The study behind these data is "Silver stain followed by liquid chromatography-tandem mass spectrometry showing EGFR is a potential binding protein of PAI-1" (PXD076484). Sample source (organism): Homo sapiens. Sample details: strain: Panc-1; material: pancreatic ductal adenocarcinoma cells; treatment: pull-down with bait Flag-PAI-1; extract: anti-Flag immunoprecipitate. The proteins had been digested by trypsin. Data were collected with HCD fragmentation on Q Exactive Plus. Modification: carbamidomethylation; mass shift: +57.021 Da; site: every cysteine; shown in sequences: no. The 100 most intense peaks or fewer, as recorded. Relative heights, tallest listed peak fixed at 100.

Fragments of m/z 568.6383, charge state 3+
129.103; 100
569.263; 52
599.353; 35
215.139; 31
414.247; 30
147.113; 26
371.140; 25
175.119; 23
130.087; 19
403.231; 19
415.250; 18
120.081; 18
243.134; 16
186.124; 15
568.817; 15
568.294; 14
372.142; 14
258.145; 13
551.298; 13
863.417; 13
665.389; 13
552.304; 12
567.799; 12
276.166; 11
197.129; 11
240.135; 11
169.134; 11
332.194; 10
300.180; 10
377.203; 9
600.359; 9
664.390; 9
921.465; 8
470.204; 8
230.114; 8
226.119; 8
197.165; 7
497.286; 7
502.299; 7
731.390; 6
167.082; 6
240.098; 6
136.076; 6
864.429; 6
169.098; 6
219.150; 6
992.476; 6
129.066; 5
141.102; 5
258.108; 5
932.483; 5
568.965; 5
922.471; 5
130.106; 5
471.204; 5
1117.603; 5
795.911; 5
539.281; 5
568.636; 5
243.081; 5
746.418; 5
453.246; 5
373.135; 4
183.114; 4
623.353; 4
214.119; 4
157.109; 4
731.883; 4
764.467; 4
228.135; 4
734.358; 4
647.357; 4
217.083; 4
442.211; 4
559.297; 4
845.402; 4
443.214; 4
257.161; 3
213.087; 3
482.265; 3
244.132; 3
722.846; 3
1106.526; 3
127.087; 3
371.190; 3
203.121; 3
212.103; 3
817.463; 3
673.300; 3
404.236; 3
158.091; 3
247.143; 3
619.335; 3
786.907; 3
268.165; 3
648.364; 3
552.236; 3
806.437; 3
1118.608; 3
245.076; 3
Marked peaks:
147.113 y1 +K
332.194 y3 +GQ
403.231 y4 +A
502.299 y5 +V
599.353 y6 +P
300.180 y6^2+
746.418 y7 +F
817.463 y8 +A
932.483 y9 +D
1117.603 y11 +GK
623.353 y12^2+ +K
731.390 y14^2+ +SE
795.911 y15^2+ +E
243.134 b2 +IE
129.103 y1-H2O
130.087 y1-NH3
257.161 y2-H2O
258.145 y2-NH3
786.907 y15-H2O^2+
215.139 a2
568.636 p^3+
228.135 int(VAG)
268.165 int(PVA)
453.246 int(PVAGQ)
120.081 immonium F
130.106 y1-H2O isotope
404.236 y4 isotope
568.965 p^3+ isotope
600.359 y6 isotope
1118.608 y11 isotope
Candidates:
- IESEKGKDAFPVAGQK (prob. 0.99)
Molecular formula: C75H122N20O25
Mass error: +2.4 ppm
Bond coverage: 12 of 15
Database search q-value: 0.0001
Source protein: UV excision repair protein RAD23 homolog B (RAD23B, P54727)
Stretches of unproven order: S3-E4, G6-K7, G14-Q15